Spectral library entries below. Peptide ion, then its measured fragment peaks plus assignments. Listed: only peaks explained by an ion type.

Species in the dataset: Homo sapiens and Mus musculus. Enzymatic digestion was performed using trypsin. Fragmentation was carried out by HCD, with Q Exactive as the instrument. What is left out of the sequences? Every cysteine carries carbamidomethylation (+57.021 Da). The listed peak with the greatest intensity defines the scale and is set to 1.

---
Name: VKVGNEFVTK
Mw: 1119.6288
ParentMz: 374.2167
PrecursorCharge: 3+
moz: [84.045,84.081,87.056,102.055,120.081,129.102,130.086,147.112,228.170,230.150,248.160,347.228,494.297,511.284,627.344,794.399,893.464]
rel_int: [0.20,0.56,0.04,0.25,0.76,1.00,0.26,0.48,0.08,0.13,0.52,0.29,0.14,0.09,0.08,0.13,0.04]
label: ["immonium E-H2O","immonium K-NH3","immonium N","immonium E","immonium F","y1-H2O","y1-NH3","y1","b2","y2-H2O","y2","y3","y4","y9²⁺","b6","y7","y8"]
Posterior probability: 0.99

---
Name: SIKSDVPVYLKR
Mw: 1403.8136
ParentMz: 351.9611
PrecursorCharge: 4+
moz: [136.076,173.129,175.119,201.123,259.166,303.214,331.161,388.244,402.237,416.298,513.263,531.278,579.364,678.431]
rel_int: [0.14,0.65,0.32,0.12,0.31,0.10,0.37,0.76,0.22,0.27,0.09,0.60,1.00,0.38]
label: ["immonium Y","a2","y1","b2","y6³⁺","y2","KSD internal","y6²⁺","y10³⁺","y3","b5-H2O","b5","y4","y5"]
Posterior probability: 0.99

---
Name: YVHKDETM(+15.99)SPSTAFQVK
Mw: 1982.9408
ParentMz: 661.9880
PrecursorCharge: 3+
moz: [147.114,185.092,235.145,246.181,263.138,276.134,400.196,439.242,504.246,521.304,545.237,693.395,772.361,780.424,829.406,861.408,877.481,964.507]
rel_int: [0.29,0.11,0.98,0.16,0.12,0.12,0.36,0.61,0.12,0.13,0.15,0.44,0.14,0.55,0.16,0.66,1.00,0.45]
label: ["y1","SP internal","a2","y2","b2","FQ internal","b3","y8²⁺","PSTAF internal","y4","b9-H2O²⁺","y6","b6","y7","y15-CH4SO²⁺","y15²⁺","y8","y9"]
Posterior probability: 0.99